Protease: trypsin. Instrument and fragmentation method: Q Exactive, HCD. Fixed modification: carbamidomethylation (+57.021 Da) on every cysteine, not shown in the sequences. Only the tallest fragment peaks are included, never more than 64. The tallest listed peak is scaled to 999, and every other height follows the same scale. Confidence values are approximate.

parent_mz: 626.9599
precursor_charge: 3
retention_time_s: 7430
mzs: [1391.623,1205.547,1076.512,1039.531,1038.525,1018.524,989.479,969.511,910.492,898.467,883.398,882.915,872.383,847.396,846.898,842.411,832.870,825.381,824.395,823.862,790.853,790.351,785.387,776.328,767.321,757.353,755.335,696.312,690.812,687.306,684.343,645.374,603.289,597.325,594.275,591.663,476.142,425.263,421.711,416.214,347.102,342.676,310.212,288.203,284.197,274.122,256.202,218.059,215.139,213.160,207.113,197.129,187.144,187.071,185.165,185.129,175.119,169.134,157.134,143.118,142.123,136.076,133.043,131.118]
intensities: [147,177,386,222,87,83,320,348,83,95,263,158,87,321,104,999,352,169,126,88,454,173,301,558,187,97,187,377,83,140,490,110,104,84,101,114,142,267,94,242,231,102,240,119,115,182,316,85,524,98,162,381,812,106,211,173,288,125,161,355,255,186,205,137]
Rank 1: ITLCGEESFGTGSN[Deamidated]HIR (95%)
Elemental formula: C78H123N23O29S | Monoisotopic mass: 1877.8578 Da | Matched intensity: 62% | Cleavages seen: 13 of 16 | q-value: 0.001
Explained peaks: y8 = 842.411, a2 = 187.144, y14 2+ = 776.328, b2 = 215.139, y6 = 684.343, y10 = 1076.512, b2-H2O = 197.129, y13 2+ = 696.312, y15 2+ = 832.870, y9 = 989.479, y7 = 785.387, y1 = 175.119, y3 = 425.263, y16 2+ = 883.398, b3-H2O = 310.212, internal CGE = 347.102, imm C(cam) = 133.043, y14-H2O 2+ = 767.321, internal LC = 274.122, y11 = 1205.547, y8-NH3 = 825.381, y13 = 1391.623, internal CGEE = 476.142, y13-H2O 2+ = 687.306, y8-H2O = 824.395, y2 = 288.203, internal GE = 187.071, y6 2+ = 342.676, y11-H2O 2+ = 594.275, y8 2+ = 421.711, y15-H2O 2+ = 823.862, b8-H2O = 872.383, internal CG = 218.059